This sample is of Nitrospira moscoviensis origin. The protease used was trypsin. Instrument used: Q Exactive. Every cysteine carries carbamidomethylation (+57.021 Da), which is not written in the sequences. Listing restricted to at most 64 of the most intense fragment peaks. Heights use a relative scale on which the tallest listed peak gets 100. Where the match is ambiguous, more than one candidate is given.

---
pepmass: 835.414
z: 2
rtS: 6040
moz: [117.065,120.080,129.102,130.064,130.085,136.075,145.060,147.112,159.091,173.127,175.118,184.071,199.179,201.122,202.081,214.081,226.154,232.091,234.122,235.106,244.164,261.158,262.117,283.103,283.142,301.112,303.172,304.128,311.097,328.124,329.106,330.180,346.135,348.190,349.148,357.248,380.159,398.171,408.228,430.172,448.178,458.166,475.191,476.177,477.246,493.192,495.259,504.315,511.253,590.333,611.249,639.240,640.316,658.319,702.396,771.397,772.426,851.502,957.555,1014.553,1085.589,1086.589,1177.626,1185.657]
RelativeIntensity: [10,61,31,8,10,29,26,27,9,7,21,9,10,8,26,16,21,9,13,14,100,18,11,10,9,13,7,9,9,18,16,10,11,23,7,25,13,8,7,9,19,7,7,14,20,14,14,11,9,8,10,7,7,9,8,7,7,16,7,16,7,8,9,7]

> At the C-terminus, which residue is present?
The residue is lysine (K).

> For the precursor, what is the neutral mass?
1668.813 Da = 2 × (m/z − 1.00728).

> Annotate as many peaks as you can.
147.112: y1
244.164: y2
357.248: y3
504.315: y4
851.502: y7
1014.553: y8
1177.626: y9
145.060: b2
232.091: b3
346.135: b4
129.102: y1-H2O
130.085: y1-NH3
226.154: y2-H2O
214.081: b3-H2O
328.124: b4-H2O
329.106: b4-NH3
475.191: b5-H2O
476.177: b5-NH3
639.240: b6-NH3
117.065: a2
184.071: SN-H2O internal
202.081: SN internal
234.122: NF-CO internal
235.106: SF internal
261.158: FL internal
262.117: NF internal
330.180: SFL-H2O internal
348.190: SFL internal
349.148: SNF internal
380.159: YSF-H2O internal
398.171: YSF internal
408.228: FLF internal
495.259: SFLF internal
511.253: YSFL internal
120.080: immonium F
136.075: immonium Y

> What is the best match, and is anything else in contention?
{"SGSNFYYSFLFLPK": 0.99}